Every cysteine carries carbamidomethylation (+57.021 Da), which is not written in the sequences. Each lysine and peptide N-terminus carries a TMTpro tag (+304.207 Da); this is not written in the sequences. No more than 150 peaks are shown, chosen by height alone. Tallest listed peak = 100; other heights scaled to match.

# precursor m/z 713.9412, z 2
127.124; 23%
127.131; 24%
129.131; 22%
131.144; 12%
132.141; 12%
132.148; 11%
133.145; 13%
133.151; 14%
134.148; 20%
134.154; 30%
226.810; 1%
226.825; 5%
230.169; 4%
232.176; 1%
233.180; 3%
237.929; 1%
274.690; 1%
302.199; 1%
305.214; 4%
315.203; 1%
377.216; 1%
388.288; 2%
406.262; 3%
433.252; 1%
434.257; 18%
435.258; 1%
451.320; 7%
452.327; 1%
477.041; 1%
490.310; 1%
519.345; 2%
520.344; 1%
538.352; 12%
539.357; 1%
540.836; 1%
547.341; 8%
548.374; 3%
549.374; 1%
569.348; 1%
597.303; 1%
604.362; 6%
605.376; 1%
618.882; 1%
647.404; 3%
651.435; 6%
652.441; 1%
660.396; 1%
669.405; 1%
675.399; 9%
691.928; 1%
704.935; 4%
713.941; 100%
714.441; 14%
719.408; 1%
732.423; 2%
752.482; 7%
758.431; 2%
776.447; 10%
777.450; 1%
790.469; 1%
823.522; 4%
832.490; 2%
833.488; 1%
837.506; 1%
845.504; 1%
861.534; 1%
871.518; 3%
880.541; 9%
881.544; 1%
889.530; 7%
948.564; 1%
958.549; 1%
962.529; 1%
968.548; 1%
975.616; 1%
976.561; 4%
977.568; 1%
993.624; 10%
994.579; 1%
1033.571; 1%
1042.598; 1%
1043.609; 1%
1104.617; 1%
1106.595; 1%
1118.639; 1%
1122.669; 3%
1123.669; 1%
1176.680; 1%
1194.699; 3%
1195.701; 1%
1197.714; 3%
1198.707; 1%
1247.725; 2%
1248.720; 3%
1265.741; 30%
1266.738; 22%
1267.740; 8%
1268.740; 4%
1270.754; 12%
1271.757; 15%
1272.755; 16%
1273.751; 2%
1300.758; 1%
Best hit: ELGATLSK 50%; or EIGATLSK 50%
Peaks accounted for, assuming the first: 127.124 tag reporter | 127.131 tag reporter | 129.131 tag reporter | 131.144 tag reporter | 132.141 tag reporter | 132.148 tag reporter | 133.145 tag reporter | 133.151 tag reporter | 134.148 tag reporter | 134.154 tag reporter | 305.214 tag ion | 406.262 a1 | 434.257 b1 | 435.258 b1 iso1 | 451.320 y1 | 452.327 y1 iso1 | 519.345 a2 | 520.344 y2-H2O | 538.352 y2 | 539.357 y2 iso1 | 547.341 b2 | 604.362 b3 | 647.404 a4 | 651.435 y3 | 652.441 y3 iso1 | 675.399 b4 | 704.935 prec-H2O 2+ | 713.941 prec 2+ | 714.441 prec 2+ iso1 | 752.482 y4 | 758.431 b5-H2O | 776.447 b5 | 777.450 b5 iso1 | 823.522 y5 | 861.534 a6 | 871.518 b6-H2O | 880.541 y6 | 881.544 y6 iso1 | 889.530 b6 | 948.564 a7 | 958.549 b7-H2O | 975.616 y7-H2O | 976.561 b7 | 977.568 b7 iso1 | 993.624 y7

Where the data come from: The analysed material came from Bdellovibrio bacteriovorus HD100. Sample details: strain: HD100 and K-12 MG1655; material: cell pellet; genotype: wild type; medium: Ca/HEPES buffer. Digestion enzyme: trypsin. MS used: Orbitrap Fusion Lumos.